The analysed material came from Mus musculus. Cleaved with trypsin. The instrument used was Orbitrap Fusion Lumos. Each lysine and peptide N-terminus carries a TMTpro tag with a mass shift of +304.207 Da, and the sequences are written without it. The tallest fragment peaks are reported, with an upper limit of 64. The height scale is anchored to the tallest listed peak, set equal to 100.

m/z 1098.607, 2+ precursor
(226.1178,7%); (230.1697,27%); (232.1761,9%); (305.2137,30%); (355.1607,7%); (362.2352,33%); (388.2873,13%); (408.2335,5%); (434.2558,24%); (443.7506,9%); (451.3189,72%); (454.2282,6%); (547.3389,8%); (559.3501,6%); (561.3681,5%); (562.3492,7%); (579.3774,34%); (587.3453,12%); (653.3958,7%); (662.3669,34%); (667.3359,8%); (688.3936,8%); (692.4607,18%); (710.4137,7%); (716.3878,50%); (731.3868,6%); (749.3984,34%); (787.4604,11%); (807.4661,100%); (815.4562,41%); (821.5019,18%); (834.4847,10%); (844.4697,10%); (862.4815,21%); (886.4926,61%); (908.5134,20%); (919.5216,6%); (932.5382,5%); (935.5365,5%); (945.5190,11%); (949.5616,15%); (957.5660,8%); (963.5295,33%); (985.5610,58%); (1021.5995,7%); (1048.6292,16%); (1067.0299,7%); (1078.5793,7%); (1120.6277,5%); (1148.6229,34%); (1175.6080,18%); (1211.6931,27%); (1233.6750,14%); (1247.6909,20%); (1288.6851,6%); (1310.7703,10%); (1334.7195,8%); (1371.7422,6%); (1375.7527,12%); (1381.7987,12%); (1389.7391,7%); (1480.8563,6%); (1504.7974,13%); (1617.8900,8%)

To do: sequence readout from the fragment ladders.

The precursor, m/z 1098.607 with charge state 2+, has neutral mass 2195.199 Da.

y ions, from the C-terminus, starting at water plus a proton (19.018):
y1 451.3189: +432.3011 = K(+304.21)
y(n) 653.3958: +202.0769 = a mass that would fit A + M, or C + V, or D + S, or T + T
y(n) 710.4137: +57.0179 = G
y(n) 807.4661: +97.0524 = P
y(n) 908.5134: +101.0473 = T
y(n) 1021.5995: +113.0861 = L/I
y(n) 1233.6750: +212.0755 = a mass that would fit D + P
y(n) 1334.7195: +101.0445 = T
Last y -> MH+ (whole peptide): 861.49 = residues not identified by this step

b series read N-terminus first; origin at a proton (1.007):
b1 434.2558: +433.2485 = E with the terminal +304.21
b2 547.3389: +113.0831 = L/I
b3 662.3669: +115.0280 = D
b4 749.3984: +87.0315 = S
b5 862.4815: +113.0831 = L/I
b6 963.5295: +101.0480 = T
b8 1175.6080: +212.0785 = a mass that would fit D + P
b9 1288.6851: +113.0771 = L/I
b10 1389.7391: +101.0540 = T

Partial sequence: ELDSLT[212.0785]LTPG[202.0769]K. Read L as L or I.

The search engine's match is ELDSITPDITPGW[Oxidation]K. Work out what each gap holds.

212.0785: PD, 212.080 by calculation
202.0769: W[Oxidation], 202.074 by calculation
Calculated mass 2195.197 Da; observed 2195.199 Da.

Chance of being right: 85%
Ions assigned: 807.47 y4, 451.32 y1, 662.37 b3, 749.40 b4, 963.53 b6, 305.21 tag ion, 434.26 b1, 862.48 b5, 908.51 y5, 1175.61 b8, 1233.68 y8, 945.52 b6-H2O, 844.47 b5-H2O, 834.48 a5, 1334.72 y9, 547.34 b2, 1021.60 y6, 1389.74 b10, 710.41 y3, 653.40 y2, 731.39 b4-H2O, 1288.69 b9, 935.54 a6